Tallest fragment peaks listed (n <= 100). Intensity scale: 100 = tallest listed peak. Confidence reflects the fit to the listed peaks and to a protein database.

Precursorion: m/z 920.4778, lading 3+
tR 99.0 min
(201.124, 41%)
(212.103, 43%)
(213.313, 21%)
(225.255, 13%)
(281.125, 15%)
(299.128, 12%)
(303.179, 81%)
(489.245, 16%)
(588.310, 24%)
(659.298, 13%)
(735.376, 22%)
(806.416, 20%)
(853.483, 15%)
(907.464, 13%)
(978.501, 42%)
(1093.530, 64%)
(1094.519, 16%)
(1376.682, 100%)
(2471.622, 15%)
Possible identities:
1) SIASGASILALPNSTPSVDATAFVADGAR [0.90]
Theoretical neutral mass: 2758.4137 Da
Precursor mass error: -0.8 ppm
Bond coverage: 10 of 28
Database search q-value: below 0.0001
Measured neutral mass: 2758.412 Da
Residues whose order the peaks leave open: S1-I2, A3-T15, P16-V18, A25-D26, G27-R29
Identified fragments: [(1376.682, "y14"), (303.179, "y3"), (1093.530, "y11"), (212.103, "int. PN"), (978.501, "y10"), (201.124, "b2"), (588.310, "y6"), (735.376, "y7"), (806.416, "y8"), (489.245, "y5"), (853.483, "b10-H2O"), (907.464, "y9")]

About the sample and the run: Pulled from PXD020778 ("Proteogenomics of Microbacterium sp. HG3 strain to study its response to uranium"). Derived from Microbacterium sp. Sample details: strain: HG3. Enzymatic digestion was performed using trypsin. Which instrument? Q Exactive HF.